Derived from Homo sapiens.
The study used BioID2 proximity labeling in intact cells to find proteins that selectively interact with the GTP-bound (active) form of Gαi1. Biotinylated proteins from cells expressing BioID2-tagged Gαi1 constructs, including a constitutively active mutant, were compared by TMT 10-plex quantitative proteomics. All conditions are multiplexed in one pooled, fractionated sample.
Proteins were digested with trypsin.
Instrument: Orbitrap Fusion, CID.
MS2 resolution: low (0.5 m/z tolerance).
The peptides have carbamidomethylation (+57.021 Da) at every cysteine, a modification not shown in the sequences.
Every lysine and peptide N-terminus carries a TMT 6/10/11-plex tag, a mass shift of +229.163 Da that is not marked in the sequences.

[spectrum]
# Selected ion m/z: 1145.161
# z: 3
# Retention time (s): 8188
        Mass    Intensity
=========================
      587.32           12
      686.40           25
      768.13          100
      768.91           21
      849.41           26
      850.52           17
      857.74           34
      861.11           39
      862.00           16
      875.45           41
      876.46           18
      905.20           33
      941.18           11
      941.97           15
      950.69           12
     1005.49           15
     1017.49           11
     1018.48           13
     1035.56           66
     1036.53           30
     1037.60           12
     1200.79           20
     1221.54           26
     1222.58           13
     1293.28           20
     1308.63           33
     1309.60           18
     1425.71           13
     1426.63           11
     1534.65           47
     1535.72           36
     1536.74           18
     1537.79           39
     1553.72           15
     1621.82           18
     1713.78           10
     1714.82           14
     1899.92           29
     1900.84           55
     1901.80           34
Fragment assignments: {"587.32": "b3", "686.40": "b4", "768.13": "y14²⁺", "849.41": "b5", "850.52": "b5 iso1", "861.11": "y15²⁺", "875.45": "y8", "876.46": "y8 iso1", "941.18": "y16²⁺", "950.69": "b13²⁺", "1017.49": "y9-H2O or b7-H2O", "1018.48": "y9-NH3", "1035.56": "b7 or y9", "1221.54": "y11", "1222.58": "y11 iso1", "1293.28": "y22²⁺", "1308.63": "y12 or b20²⁺", "1425.71": "b10", "1426.63": "b10 iso1", "1534.65": "y14", "1535.72": "y14 iso1", "1553.72": "b11", "1713.78": "b12", "1899.92": "b13"}
Rank 1: EDIVYSVTCEQCWPESGECGPCEASVR [fairly confident]
PTMs: only the fixed ones | Chemical formula: C139[13C]4H218N37[15N]O52S4 | Bonds covered: 9 of 26 | Protein's organism: Homo sapiens | Neutral mass: 3432.461 Da | Order taken from the database: E1-I3, S6-E10, P14-S16, G17-C19, G20-R27